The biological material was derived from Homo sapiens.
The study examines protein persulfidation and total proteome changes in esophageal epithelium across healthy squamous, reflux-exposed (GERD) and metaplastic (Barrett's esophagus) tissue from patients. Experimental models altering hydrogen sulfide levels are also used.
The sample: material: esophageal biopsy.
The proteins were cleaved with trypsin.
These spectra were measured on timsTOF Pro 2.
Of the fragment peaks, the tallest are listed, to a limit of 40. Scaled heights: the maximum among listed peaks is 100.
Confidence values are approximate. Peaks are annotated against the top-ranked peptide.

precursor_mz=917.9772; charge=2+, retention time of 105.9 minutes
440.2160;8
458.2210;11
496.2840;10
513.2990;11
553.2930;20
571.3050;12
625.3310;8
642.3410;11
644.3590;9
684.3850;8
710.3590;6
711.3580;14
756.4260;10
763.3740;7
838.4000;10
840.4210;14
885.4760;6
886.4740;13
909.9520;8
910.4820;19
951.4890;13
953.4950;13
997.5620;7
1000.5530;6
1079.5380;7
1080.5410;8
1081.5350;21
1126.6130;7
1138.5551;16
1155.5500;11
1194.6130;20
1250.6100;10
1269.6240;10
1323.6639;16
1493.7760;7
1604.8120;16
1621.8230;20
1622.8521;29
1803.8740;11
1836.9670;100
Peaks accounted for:
ion	m/z
b5-NH3	496.2840
b5	513.2990
b6-NH3	625.3310
b6	642.3410
y7	838.4000
y8	951.4890
b9	997.5620
y9	1080.5410
b10	1126.6130
b12-H2O	1323.6639
Hits:
* TLQGLEIELQ(+0.98)SQLSM(+15.99)K [35%]
* TIQGLEIELQ(+0.98)SQLSM(+15.99)K [35%]
* TLQGLEIELQSQ(+0.98)LSM(+15.99)K [10%]
Neutral mass: 1833.940 Da